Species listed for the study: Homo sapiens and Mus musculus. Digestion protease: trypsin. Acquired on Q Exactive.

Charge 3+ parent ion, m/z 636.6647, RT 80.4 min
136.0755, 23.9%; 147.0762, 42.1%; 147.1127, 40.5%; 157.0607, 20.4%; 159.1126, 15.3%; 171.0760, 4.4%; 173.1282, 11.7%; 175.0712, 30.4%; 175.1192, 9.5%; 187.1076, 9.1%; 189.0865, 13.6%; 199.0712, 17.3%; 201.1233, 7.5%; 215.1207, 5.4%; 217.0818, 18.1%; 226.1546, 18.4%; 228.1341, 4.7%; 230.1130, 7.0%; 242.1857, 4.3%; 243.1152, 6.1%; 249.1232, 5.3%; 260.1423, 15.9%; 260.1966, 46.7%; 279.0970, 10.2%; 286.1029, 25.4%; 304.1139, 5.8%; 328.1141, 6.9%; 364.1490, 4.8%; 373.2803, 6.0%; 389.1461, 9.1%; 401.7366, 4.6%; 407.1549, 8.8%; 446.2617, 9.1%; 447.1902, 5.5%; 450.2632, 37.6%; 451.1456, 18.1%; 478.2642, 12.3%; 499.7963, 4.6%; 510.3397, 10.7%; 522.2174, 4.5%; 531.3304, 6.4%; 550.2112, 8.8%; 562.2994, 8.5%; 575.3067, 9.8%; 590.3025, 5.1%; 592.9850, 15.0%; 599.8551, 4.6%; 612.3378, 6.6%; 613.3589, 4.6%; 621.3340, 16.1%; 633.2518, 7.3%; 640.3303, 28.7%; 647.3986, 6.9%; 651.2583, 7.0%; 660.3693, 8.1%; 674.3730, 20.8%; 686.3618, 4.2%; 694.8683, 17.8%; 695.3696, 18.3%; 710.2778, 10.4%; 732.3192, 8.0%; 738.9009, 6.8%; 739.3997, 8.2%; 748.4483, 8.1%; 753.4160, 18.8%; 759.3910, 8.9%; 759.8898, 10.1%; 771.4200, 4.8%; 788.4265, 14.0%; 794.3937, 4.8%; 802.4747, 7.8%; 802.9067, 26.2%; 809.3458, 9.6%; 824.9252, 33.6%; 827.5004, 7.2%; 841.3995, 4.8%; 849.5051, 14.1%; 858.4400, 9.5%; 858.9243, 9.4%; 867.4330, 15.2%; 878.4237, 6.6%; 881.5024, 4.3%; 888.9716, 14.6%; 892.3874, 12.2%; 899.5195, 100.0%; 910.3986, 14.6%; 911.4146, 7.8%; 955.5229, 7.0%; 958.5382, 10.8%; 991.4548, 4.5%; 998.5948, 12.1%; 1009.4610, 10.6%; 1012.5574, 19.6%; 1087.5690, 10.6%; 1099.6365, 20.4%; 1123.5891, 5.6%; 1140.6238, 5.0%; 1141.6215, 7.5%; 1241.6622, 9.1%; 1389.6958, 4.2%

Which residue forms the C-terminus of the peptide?
Lysine, i.e. K.

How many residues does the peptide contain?
17 residues.

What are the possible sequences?
MKGDYDVTVPKVEGEIK (99%)

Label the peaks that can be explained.
136.0755 is imm. Y | 147.1127 is y1 | 215.1207 is y4-NH3^2+ | 242.1857 is y2-H2O | 243.1152 is b2-NH3 | 260.1423 is b2 | 260.1966 is y2 | 401.7366 is y7^2+ | 446.2617 is y4 | 447.1902 is b8-NH3^2+ | 450.2632 is y8^2+ | 451.1456 is int GDYD | 499.7963 is y9^2+ | 575.3067 is y5 | 592.9850 is y16^3+ | 599.8551 is y11^2+ | 640.3303 is int PKVEGE | 674.3730 is y6 | 710.2778 is b6 | 738.9009 is y13^2+ | 739.3997 is y13^2+ isotope | 809.3458 is b7 | 824.9252 is y15^2+ | 881.5024 is y8-H2O | 888.9716 is y16^2+ | 892.3874 is b8-H2O | 899.5195 is y8 | 910.3986 is b8 | 991.4548 is b9-H2O | 998.5948 is y9 | 1009.4610 is b9 | 1099.6365 is y10
Probably co-isolated: SSESEFTQYTTHHILK/3 at m/z 636.64, with 175.0712 is b2 | 304.1139 is b3 | 373.2803 is y3 | 510.3397 is y4 | 647.3986 is y5 | 748.4483 is y6 | 1012.5574 is y8 | 1241.6622 is y10